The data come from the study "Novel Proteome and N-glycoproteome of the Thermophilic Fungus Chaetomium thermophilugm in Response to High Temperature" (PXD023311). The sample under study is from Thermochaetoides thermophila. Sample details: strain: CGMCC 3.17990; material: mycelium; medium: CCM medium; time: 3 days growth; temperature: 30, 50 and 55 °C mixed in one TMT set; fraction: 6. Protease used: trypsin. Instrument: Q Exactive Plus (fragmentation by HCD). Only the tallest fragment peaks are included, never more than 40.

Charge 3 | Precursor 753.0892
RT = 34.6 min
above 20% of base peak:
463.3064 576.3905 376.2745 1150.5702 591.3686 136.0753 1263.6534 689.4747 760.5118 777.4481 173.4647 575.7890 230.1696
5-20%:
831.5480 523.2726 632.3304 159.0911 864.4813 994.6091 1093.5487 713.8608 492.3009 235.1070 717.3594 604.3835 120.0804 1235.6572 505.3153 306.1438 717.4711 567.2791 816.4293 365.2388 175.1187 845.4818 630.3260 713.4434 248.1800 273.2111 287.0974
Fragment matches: y1 +K(tmt) (376.2745), y2 +S (463.3064), y3 +L (576.3905), y4 +L (689.4747), y5 +A (760.5118), y6 +A (831.5480), y7 +Y (994.6091), b2 +(tmt)-YV (492.3009), b3 +V (591.3686), b4 +W (777.4481), b5 +S (864.4813), b7 +ND (1093.5487), b8 +G (1150.5702), b9 +L (1263.6534), a1 (365.2388), a9 (1235.6572), internal-YA (235.1070), internal-NDG (287.0974), internal-YAA (306.1438), Imm-Y (136.0753), Imm-W (159.0911), cleaved tag (230.1696)
Candidate: (tmt)-YVVWSNDGLYAALLSK(tmt)
Est. probability: 0.99
Elemental formula: C101[13C]8H167N21[15N]2O28 | Calculated mass: 2256.2560 Da | Precursor error: -4.5 ppm | Matched intensity: 79% | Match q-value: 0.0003 | Protein: Coatomer subunit alpha (CTHT_0049000, G0SB59) | Measured neutral mass: 2256.246 Da